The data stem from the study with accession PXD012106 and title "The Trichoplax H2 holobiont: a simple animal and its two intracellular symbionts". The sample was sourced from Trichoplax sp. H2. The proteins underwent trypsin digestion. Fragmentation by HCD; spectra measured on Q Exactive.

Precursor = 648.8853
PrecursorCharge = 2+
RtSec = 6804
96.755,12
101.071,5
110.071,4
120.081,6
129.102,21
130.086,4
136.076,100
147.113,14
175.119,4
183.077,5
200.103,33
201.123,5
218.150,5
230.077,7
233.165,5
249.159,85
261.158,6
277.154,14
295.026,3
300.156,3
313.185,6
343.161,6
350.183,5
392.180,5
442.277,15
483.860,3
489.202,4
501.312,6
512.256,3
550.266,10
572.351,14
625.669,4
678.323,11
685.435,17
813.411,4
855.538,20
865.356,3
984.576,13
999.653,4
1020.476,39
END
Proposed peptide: AQLEGIIAPTRK
P(correct): 99%
Chemical formula: C57H101N17O17 | Calculated mass: 1295.7561 Da | Precursor error: -0.1 ppm | Intensity explained: 30% | Bonds covered: 7 of 11
Explained peaks:
147.113 y1
501.312 y4
572.351 y5
685.435 y6
855.538 y8
984.576 y9
200.103 b2
313.185 b3
129.102 y1-H2O
130.086 y1-NH3
183.077 b2-NH3
300.156 int LEG
101.071 immonium Q
Likely co-fragmented peptide: YIDNLQSNMAK (2+), giving y2 218.150, b2 277.154, b3 392.180, y5 550.266, y6 678.323, y9 1020.476